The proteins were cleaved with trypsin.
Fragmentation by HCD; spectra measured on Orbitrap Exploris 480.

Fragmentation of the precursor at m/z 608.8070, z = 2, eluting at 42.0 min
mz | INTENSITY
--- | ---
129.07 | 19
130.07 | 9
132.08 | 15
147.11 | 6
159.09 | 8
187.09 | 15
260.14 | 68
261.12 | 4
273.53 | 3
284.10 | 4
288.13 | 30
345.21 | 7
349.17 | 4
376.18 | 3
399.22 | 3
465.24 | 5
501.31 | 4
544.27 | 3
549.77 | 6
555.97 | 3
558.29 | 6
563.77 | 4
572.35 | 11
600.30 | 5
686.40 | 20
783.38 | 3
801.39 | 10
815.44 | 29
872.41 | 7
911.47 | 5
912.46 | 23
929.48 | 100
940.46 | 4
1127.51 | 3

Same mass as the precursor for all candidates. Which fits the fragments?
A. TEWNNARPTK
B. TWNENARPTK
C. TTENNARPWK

Select B (TWNENARPTK). Matches (b and y ions) = 7 for A, 11 for B and 2 for C.

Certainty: 99%
Assignments: 147.11 y1; 345.21 y3; 501.31 y4; 572.35 y5; 686.40 y6; 815.44 y7; 929.48 y8; 465.24 y8++; 558.29 y9++; 288.13 b2; 872.41 b7; 399.22 y7-H2O++; 911.47 y8-H2O; 912.46 y8-NH3; 549.77 y9-NH3++; 260.14 a2; 600.30 precursor-NH3++; 159.09 W immonium